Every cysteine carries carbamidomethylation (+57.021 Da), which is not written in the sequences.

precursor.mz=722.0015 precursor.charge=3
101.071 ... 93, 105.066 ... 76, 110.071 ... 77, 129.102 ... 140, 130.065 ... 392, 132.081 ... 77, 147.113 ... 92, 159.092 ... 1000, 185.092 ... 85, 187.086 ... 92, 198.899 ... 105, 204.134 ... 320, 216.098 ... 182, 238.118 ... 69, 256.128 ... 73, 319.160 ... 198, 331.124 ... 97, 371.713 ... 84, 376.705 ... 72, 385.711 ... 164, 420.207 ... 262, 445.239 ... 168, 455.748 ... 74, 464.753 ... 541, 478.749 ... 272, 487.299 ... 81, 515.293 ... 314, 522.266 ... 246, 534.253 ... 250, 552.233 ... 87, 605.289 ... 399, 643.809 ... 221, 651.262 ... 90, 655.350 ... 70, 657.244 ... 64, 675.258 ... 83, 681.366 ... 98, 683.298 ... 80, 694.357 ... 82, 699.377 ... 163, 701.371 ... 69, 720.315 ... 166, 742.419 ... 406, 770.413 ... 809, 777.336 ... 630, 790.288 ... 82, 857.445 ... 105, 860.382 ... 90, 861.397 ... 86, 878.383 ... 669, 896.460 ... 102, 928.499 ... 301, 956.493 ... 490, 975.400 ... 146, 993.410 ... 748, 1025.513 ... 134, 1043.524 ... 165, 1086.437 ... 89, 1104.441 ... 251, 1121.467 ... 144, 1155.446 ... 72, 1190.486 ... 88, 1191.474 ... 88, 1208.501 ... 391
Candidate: RKTEPSAWSQDTGDANTN[Deamidated]GK
Estimated confidence: 99%
PTMs: deamidation on N18
Molecular formula: C88H138N28O36
Bonds covered: 15 of 19
From protein: Protein LYRIC (MTDH, Q86UE4)
Protein's organism: Homo sapiens
Stretches of unproven order: R1-E4, P5-S6
Identified fragments:
159.092 W immonium
770.413 b7
993.410 y10
878.383 y9
777.336 y8
956.493 b8
742.419 a7
605.289 y6
1208.501 y12
204.134 y2
515.293 b4
928.499 a8
478.749 b8 2+
420.207 y4
1104.441 y11-NH3
534.253 y5
522.266 b9 2+
643.809 b11 2+
319.160 y3
216.098 int SQ
720.315 y7
1043.524 b9
385.711 b7 2+
699.377 b6
975.400 y10-H2O
1121.467 y11
129.102 y1-H2O
1025.513 b9-H2O
681.366 b6-H2O
331.124 int SQD
101.071 Q immonium
147.113 y1
1191.474 y12-NH3
1190.486 y12-H2O
552.233 y11-H2O 2+
185.092 int PS
487.299 a4
256.128 int PSA
376.705 b7-H2O 2+
238.118 int PSA-H2O

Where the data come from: The biological source of the sample is Homo sapiens. The sample: strain: HEK293; material: cells; extract: total proteome; method: SILAC labelling; fraction: 08. enzyme=trypsin. Acquired with HCD fragmentation.